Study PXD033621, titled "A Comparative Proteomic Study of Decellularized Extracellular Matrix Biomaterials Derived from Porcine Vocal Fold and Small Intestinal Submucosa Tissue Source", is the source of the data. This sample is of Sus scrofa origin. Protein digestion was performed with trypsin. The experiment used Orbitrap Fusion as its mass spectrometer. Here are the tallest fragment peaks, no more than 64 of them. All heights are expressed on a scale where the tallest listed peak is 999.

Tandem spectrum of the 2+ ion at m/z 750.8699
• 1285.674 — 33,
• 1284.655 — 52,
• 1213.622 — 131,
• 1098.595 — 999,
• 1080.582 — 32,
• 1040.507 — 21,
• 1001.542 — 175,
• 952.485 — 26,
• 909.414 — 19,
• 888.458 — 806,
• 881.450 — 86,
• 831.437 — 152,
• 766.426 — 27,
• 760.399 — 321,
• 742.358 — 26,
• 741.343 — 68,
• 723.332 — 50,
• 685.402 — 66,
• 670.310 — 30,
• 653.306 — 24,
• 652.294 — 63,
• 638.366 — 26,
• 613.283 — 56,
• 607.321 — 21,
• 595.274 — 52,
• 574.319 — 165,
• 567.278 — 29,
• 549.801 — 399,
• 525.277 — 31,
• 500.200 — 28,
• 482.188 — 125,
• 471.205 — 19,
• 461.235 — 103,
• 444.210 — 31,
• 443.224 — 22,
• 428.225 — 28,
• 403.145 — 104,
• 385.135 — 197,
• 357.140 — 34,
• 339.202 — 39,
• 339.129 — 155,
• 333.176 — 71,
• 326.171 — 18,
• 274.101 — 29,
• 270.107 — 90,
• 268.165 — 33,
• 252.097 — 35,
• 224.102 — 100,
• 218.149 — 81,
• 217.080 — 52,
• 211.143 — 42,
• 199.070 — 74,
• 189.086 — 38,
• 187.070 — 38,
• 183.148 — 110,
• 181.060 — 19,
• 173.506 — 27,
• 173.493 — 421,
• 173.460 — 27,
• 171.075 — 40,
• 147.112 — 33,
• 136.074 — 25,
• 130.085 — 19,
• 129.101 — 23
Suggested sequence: ESADPLGAWLQDAK [0.99]
PTMs: none
Formula: C66H101N17O23
Theoretical neutral mass: 1499.7256 Da
Error: -0.3 ppm
Share of listed intensity explained: 80%
Cleavages seen: 12 of 13
Order not fixed by the main ion series: E1-S2
Annotated peaks:
- y_1-18, 129.101
- y_1-17, 130.085
- y_1, 147.112
- internal-PL-28, 183.148
- internal-AD, 187.070
- a_2, 189.086
- b_2-18, 199.070
- internal-PL, 211.143
- b_2, 217.080
- y_2, 218.149
- internal-PLG, 268.165
- b_3-18, 270.107
- internal-SAD, 274.101
- internal-DPL, 326.171
- y_3, 333.176
- internal-PLGA, 339.202
- b_4-18, 385.135
- b_4, 403.145
- y_4-18, 443.224
- y_4-17, 444.210
- y_4, 461.235
- b_5-18, 482.188
- b_5, 500.200
- y_10(2+), 549.801
- y_5, 574.319
- b_6-18, 595.274
- b_6, 613.283
- internal-PLGAWL, 638.366
- b_7-18, 652.294
- b_7, 670.310
- b_8-18, 723.332
- b_8, 741.343
- precursor-17(2+), 742.358
- y_6, 760.399
- y_7, 831.437
- y_8, 888.458
- b_9-18, 909.414
- y_9, 1001.542
- b_10, 1040.507
- y_10-18, 1080.582
- y_10, 1098.595
- y_11, 1213.622
- y_12, 1284.655